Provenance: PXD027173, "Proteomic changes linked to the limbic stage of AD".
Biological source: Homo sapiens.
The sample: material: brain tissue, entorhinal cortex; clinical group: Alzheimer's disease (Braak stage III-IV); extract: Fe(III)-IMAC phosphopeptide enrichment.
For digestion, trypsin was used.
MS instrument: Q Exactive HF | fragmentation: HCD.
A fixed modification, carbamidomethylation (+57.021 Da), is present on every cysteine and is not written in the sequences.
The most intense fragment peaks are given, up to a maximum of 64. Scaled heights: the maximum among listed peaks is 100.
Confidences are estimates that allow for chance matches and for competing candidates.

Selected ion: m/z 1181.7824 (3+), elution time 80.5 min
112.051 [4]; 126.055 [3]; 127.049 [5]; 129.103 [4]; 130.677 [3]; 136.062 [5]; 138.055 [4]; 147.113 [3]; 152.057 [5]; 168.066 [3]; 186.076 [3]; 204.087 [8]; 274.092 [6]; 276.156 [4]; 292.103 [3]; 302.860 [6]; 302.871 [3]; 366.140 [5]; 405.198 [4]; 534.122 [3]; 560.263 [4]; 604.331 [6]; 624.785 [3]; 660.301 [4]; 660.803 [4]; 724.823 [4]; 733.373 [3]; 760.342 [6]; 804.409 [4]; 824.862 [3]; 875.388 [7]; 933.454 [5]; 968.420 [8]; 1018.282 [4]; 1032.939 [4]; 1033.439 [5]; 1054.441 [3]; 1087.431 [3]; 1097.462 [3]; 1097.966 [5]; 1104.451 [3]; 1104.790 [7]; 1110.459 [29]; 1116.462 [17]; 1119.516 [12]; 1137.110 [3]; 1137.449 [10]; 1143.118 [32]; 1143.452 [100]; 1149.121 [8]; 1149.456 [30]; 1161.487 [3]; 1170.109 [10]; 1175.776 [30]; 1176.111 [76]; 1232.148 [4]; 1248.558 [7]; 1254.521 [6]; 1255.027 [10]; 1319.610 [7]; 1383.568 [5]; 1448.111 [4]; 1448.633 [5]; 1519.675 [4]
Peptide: EGS(ph)S(ph)EKEEGEQEEGETEAEAEGEEAEAKEEK
Match confidence: confident, 99%
Modifications: phosphorylation on S3 and phosphorylation on S4; Formula: C133H209N35O74P2; Calculated monoisotopic mass: 3542.3142 Da; Mass error: +3.1 ppm; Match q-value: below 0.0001; From protein: Neurofilament medium polypeptide (NEFM, P07197); Location: 556-586; Species: Homo sapiens
Peak labels: 129.103 is y1-H2O, 147.113 is y1, 276.156 is y2, 405.198 is y3, 560.263 is y10 2+, 604.331 is y5, 624.785 is y11 2+, 660.301 is y12 2+, 660.803 is y12 2+ 13C, 724.823 is y13 2+, 733.373 is y6, 760.342 is y14 2+, 804.409 is y7, 824.862 is y15 2+, 875.388 is y16 2+, 933.454 is y8, 968.420 is y18 2+, 1018.282 is b8-H2O, 1032.939 is y19 2+, 1033.439 is y19 2+ 13C, 1097.462 is y20 2+, 1097.966 is y20 2+ 13C, 1119.516 is y10, 1149.121 is precursor-H3PO4 3+, 1149.456 is precursor-H3PO4 3+ 13C, 1161.487 is y21 2+, 1175.776 is precursor-H2O 3+, 1176.111 is precursor-NH3 3+, 1248.558 is y11, 1254.521 is y23 2+, 1255.027 is y23 2+ 13C, 1383.568 is y25 2+, 1448.633 is y13, 1519.675 is y14